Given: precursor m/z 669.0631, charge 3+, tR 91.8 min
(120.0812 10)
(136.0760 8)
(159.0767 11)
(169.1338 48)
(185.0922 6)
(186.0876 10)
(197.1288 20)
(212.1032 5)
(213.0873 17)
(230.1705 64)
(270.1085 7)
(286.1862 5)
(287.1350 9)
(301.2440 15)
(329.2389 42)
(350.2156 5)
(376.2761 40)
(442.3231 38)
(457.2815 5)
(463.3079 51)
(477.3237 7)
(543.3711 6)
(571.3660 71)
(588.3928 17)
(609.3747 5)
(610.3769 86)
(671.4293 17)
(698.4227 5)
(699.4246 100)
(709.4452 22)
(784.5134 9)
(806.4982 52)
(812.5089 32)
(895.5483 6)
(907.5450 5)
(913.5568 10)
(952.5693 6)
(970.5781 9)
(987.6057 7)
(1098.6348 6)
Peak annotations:
y1 +K(+229.16): 376.2761
y2 +S: 463.3079
y3 +F: 610.3769
y4 +V: 709.4452
y5 +P: 806.4982
y6 +T: 907.5450
b1 +(+229.16)-V: 329.2389
b2 +L: 442.3231
b3 +E: 571.3660
b4 +Q: 699.4246
b5 +L: 812.5089
b6 +T: 913.5568
b7 +G: 970.5781
b8 +Q: 1098.6348
b6-H2O: 895.5483
b7-H2O: 952.5693
a1: 301.2440
a3: 543.3711
a4: 671.4293
a5: 784.5134
internal TG: 159.0767
internal PV-CO: 169.1338
internal GQ: 186.0876
internal PV: 197.1288
internal TGQ: 287.1350
immonium F: 120.0812
tag ion: 230.1705
Peptide matches:
1. (+229.16)-VLEQLTGQTPVFSK(+229.16) | 99%
Modified residues: a TMT 6/10/11-plex tag on the N-terminus and a TMT 6/10/11-plex tag on K14
Chemical formula: C86[13C]8H155N19[15N]2O26
Precursor mass error: +0.7 ppm
Bond coverage: 13 of 13
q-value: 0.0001
Protein match: Large ribosomal subunit protein uL5 (Rpl11, Q9CXW4)
Species: Mus musculus
Order not fixed by the main ion series: none

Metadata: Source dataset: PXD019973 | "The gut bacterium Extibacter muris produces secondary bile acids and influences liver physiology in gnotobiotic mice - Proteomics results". Sampled organism(s): Mus musculus. Sample conditions: material: liver. The proteins were cleaved with trypsin. For these measurements the instrument was Q Exactive HF.